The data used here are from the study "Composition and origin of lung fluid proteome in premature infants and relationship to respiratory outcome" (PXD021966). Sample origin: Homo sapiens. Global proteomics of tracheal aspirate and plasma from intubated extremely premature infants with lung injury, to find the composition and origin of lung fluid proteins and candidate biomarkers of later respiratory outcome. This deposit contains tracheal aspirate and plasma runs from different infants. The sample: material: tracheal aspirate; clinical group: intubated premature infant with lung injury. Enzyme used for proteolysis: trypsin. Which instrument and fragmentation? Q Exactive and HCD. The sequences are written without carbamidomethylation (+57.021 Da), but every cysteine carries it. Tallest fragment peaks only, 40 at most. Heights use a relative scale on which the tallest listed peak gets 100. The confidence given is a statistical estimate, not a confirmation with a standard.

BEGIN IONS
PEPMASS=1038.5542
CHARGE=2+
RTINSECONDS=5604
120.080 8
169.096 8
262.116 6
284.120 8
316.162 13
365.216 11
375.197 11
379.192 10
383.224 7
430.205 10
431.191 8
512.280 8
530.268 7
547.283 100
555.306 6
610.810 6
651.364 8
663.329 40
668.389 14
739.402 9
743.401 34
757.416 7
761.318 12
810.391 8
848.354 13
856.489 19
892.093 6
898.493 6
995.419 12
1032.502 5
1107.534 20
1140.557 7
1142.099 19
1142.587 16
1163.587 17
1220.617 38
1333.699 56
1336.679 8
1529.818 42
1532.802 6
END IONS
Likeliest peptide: HIADLAGNSEVILPVPAFNV (confidence 0.90)
Modifications: none
Chemical formula: C95H150N24O28
Calculated monoisotopic mass: 2075.1051 Da
Error: -5.4 ppm
Intensity explained: 60%
Cleavages seen: 5 of 19
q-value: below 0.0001
From protein: Alpha-enolase (ENO1, P06733)
Organism: Homo sapiens
Precursor neutral mass: 2075.094 Da
Specificity: one end was not made by the enzyme
Residues the ladder does not order: H1-V11, P14-V15, P16-A17, F18-V20
Fragment matches:
- y3, 379.19
- y5, 547.28
- y7, 743.40
- y8, 856.49
- b11, 1107.53
- b12, 1220.62
- b12^2+, 610.81
- b13, 1333.70
- b15, 1529.82
- PA internal, 169.10
- FN internal, 262.12
- PAF internal, 316.16
- PVPA internal, 365.22
- PAFN internal, 430.21
- PVPAF internal, 512.28
- imm F, 120.08